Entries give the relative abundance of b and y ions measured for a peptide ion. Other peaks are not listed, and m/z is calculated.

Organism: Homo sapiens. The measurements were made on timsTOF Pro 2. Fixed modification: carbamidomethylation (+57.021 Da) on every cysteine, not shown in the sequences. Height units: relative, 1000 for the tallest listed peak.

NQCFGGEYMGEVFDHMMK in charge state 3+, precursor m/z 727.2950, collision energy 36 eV
278.153 [237] [y2],
403.139 [483] [b3],
409.194 [458] [y3],
454.212 [619] [y7^2+],
546.253 [813] [y4],
547.244 [593] [y9^2+],
550.208 [288] [b4],
612.764 [746] [y10^2+],
661.280 [390] [y5],
664.251 [365] [b6],
694.296 [695] [y11^2+],
758.817 [1000] [y12^2+],
787.328 [687] [y13^2+],
793.293 [458] [b7],
808.348 [975] [y6],
815.839 [551] [y14^2+],
886.346 [525] [b15^2+],
889.373 [491] [y15^2+],
907.416 [491] [y7],
951.866 [551] [b16^2+],
956.357 [263] [b8],
969.388 [975] [y16^2+],
1036.459 [475] [y8],
1093.480 [407] [y9],
1144.419 [169] [b10],
1224.521 [365] [y10],
1387.584 [288] [y11],
1573.648 [195] [y13]

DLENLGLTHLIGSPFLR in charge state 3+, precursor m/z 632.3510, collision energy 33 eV
358.161 [646] [b3],
520.306 [759] [y9^2+],
532.324 [962] [y4],
570.830 [293] [y10^2+],
585.288 [519] [b5],
619.356 [368] [y5],
642.309 [474] [b6],
655.883 [677] [y12^2+],
676.378 [985] [y6],
712.425 [414] [y13^2+],
769.446 [1000] [y14^2+],
789.462 [617] [y7],
833.967 [609] [y15^2+],
890.509 [211] [y16^2+],
902.546 [353] [y8],
1039.605 [293] [y9],
1106.584 [414] [b10],
1140.652 [496] [y10],
1310.758 [481] [y12]

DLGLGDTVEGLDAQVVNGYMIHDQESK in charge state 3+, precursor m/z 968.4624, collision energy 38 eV
286.140 [647] [b3],
399.224 [608] [b4],
456.245 [549] [b5],
491.246 [500] [y4],
571.272 [422] [b6],
604.274 [1000] [y10^2+],
606.273 [735] [y5],
661.296 [863] [y11^2+],
743.332 [686] [y6],
771.388 [363] [b8],
856.416 [686] [y7],
917.425 [412] [y16^2+],
973.967 [559] [y17^2+],
1002.478 [824] [y18^2+],
1067.000 [921] [y19^2+],
1070.536 [245] [b11],
1116.534 [314] [y20^2+],
1149.557 [696] [b22^2+],
1150.520 [431] [y9],
1167.057 [451] [y21^2+],
1224.571 [510] [y22^2+],
1253.082 [559] [y23^2+],
1321.584 [216] [y11],
1420.653 [431] [y12],
1582.796 [579] [b16]

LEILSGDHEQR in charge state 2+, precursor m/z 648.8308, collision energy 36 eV
243.134 [374] [b2],
303.178 [374] [y2],
356.218 [216] [b3],
432.220 [253] [y3],
556.334 [268] [b5],
569.279 [432] [y4],
684.306 [300] [y5],
741.327 [511] [y6],
828.359 [1000] [y7],
865.441 [274] [b8],
941.444 [453] [y8],
994.484 [116] [b9],
1054.528 [211] [y9]

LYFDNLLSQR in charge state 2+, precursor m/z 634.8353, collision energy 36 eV
277.155 [609] [b2],
390.210 [905] [y3],
503.294 [810] [y4],
539.250 [810] [b4],
616.378 [467] [y5],
653.293 [371] [b5],
730.421 [1000] [y6],
845.448 [343] [y7],
992.516 [971] [y8],
1155.579 [295] [y9]

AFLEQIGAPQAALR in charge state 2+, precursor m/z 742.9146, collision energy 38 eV
589.298 [549] [b5],
655.389 [725] [y6],
702.382 [374] [b6],
759.404 [231] [b7],
783.447 [1000] [y8],
896.531 [352] [y9],
1024.590 [593] [y10],
1055.552 [374] [b10],
1153.632 [901] [y11],
1197.626 [99] [b12]

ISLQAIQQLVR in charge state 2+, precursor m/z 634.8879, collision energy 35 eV
201.123 [77] [b2],
274.187 [134] [y2],
314.207 [60] [b3],
387.271 [114] [y3],
442.266 [91] [b4],
513.303 [99] [b5],
515.330 [279] [y4],
626.387 [96] [b6],
643.389 [283] [y5],
754.446 [63] [b7],
756.473 [342] [y6],
827.510 [1000] [y7],
882.504 [25] [b8],
955.568 [160] [y8],
995.588 [23] [b9],
1068.652 [122] [y9],
1155.684 [128] [y10]

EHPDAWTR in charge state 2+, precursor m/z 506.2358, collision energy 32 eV
267.109 [636] [b2],
276.167 [561] [y2],
462.246 [477] [y3],
533.283 [576] [y4],
648.310 [826] [y5],
745.363 [1000] [y6],
882.422 [432] [y7]

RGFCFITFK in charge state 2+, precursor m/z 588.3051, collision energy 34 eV
294.181 [661] [y2],
395.229 [317] [y3],
508.313 [423] [y4],
521.229 [497] [b4],
655.381 [259] [y5],
668.297 [1000] [b5],
781.381 [349] [b6],
882.429 [852] [b7],
962.480 [460] [y7],
1019.502 [291] [y8],
1029.497 [312] [b8]

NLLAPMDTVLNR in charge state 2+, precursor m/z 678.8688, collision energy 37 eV
228.134 [299] [b2],
341.218 [637] [b3],
402.246 [229] [y3],
412.255 [234] [b4],
501.314 [249] [y4],
602.362 [612] [y5],
640.349 [478] [b6],
717.389 [154] [y6],
848.429 [209] [y7],
945.482 [1000] [y8],
1016.519 [647] [y9],
1129.603 [308] [y10]

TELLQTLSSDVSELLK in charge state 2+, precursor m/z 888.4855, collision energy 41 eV
260.197 [976] [y2],
344.182 [758] [b3],
373.281 [936] [y3],
457.266 [669] [b4],
502.324 [581] [y4],
585.324 [557] [b5],
589.356 [484] [y5],
686.372 [1000] [b6],
688.424 [476] [y6],
799.456 [395] [b7],
803.451 [460] [y7],
886.488 [379] [b8],
890.483 [403] [y8],
977.515 [403] [y9],
1090.599 [242] [y10],
1191.647 [363] [y11],
1319.705 [500] [y12],
1432.789 [250] [y13],
1545.873 [363] [y14]

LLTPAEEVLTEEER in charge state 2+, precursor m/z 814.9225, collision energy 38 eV
227.175 [824] [b2],
328.223 [510] [b3],
433.204 [559] [y3],
496.313 [667] [b5],
562.247 [245] [y4],
663.294 [1000] [y5],
754.398 [559] [b7],
776.378 [529] [y6],
875.447 [88] [y7],
966.551 [627] [b9],
1004.490 [500] [y8],
1133.532 [177] [y9],
1204.569 [579] [y10],
1301.622 [441] [y11]

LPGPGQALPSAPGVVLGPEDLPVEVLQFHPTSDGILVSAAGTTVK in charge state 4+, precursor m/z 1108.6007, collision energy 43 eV
734.404 [792] [y8],
989.541 [698] [b11],
1143.616 [792] [b13],
1233.666 [615] [y24^2+],
1242.684 [250] [b14],
1347.721 [219] [y26^2+],
1460.769 [375] [y28^2+],
1489.280 [1000] [y29^2+],
1595.356 [365] [y31^2+]